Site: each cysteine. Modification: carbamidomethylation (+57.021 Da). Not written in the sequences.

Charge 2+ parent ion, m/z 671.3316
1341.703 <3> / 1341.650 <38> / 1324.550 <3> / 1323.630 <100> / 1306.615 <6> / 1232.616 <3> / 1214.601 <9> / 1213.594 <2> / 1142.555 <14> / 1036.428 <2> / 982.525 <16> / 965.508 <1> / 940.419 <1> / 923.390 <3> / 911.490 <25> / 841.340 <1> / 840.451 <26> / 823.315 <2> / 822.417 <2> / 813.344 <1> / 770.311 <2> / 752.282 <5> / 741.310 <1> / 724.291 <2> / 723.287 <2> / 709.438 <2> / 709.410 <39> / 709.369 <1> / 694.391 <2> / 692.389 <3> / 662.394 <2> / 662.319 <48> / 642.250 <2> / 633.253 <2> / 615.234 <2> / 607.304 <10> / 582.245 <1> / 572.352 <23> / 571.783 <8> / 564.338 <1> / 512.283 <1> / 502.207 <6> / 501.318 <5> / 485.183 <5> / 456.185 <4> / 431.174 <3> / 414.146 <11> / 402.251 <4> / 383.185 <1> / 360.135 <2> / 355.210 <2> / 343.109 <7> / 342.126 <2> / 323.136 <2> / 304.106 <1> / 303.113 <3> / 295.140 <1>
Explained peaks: 662.32 is precursor-H2O++ | 709.41 is y6 | 1341.65 is precursor | 840.45 is y7 | 911.49 is y8 | 572.35 is y5 | 982.53 is y9 | 1142.56 is y10 | 414.15 is b4-NH3 | 607.30 is y11++ | 571.78 is y10++ | 343.11 is b3-NH3 | 502.21 is b5 | 485.18 is b5-NH3 | 501.32 is y4 | 402.25 is y3 | 692.39 is y6-NH3 | 923.39 is b9-NH3 | 431.17 is b4 | 303.11 is int ACA | 360.14 is b3 | 355.21 is y6++ | 1213.59 is y11 | 633.25 is b6 | 770.31 is b7 | 342.13 is b3-H2O | 615.23 is b6-H2O | 841.34 is b8 | 940.42 is b9 | 965.51 is y9-NH3
Ranked matches:
- QACAAMHAVNLR (confidence 0.99)
Molecular formula: C54H92N20O16S2
Calculated monoisotopic mass: 1340.6442 Da
Cleavages seen: 9 of 11
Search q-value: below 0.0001
Observed mass: 1340.649 Da
Stretches of unproven order: N10-R12

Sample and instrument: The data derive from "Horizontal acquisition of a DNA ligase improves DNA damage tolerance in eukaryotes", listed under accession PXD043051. Sample source (organism): Adineta vaga. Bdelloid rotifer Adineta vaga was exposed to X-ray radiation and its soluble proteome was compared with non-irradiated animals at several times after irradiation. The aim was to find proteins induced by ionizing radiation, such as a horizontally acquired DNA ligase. The sample: material: whole animal soluble protein extract. Proteolysis: trypsin. The experiment used timsTOF Pro as its mass spectrometer.